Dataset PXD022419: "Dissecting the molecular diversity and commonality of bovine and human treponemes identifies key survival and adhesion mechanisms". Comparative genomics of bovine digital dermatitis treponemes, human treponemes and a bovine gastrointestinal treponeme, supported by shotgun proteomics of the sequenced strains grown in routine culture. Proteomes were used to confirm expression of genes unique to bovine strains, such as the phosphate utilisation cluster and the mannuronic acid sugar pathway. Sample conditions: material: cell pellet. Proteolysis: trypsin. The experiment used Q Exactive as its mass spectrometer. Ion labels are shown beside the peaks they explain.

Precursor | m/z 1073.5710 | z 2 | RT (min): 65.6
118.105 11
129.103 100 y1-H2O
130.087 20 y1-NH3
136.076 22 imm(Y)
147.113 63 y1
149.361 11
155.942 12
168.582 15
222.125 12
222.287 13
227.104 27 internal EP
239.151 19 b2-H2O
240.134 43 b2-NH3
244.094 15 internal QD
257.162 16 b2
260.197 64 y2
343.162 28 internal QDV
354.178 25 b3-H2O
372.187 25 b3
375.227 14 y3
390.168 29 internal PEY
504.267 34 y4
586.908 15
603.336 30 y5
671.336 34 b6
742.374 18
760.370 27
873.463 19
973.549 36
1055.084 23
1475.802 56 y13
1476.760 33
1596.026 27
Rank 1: KQDVAEPEYIGSLIVEDIK, probability 0.99
PTMs: none | Formula: C96H156N22O33 | Calculated monoisotopic mass: 2145.1205 Da | Explained intensity: 71% | Backbone bonds with an ion: 8 of 18 | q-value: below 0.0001 | Protein: Hsp70 family protein (FUT82_10925, A0A0B7GT10) | Observed mass: 2145.127 Da | Residues the ladder does not order: K1-Q2, V4-E6, P7-I14